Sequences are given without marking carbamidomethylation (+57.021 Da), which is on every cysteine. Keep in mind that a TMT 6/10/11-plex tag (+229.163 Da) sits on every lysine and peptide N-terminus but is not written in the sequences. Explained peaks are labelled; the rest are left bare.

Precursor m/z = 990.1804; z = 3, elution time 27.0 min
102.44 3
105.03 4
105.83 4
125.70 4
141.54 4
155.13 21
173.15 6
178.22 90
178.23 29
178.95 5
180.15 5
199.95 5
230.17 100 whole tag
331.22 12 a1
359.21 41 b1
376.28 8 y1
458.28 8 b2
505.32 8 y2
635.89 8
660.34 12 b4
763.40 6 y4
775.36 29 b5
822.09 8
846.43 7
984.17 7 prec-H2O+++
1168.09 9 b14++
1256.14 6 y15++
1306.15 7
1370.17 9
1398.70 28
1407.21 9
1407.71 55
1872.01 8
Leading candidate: EVSDDEAEEKEEKEEEK
Conf.: secure
Mods: only the fixed ones
Precursor error: -0.9 ppm
Cleavages seen: 8 of 16
Measured neutral mass: 2967.519 Da

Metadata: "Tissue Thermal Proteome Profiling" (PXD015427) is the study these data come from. The analysed material came from Rattus norvegicus. Thermal proteome profiling is applied to tissues from animals dosed with the histone deacetylase inhibitor panobinostat, and to whole blood, to map proteome-wide thermal stability and organ-specific target and off-target engagement. Samples heated across a temperature range are multiplexed with TMT10 labels, so each run holds several temperature points. The proteins were cleaved with trypsin. These are HCD spectra acquired on Q Exactive.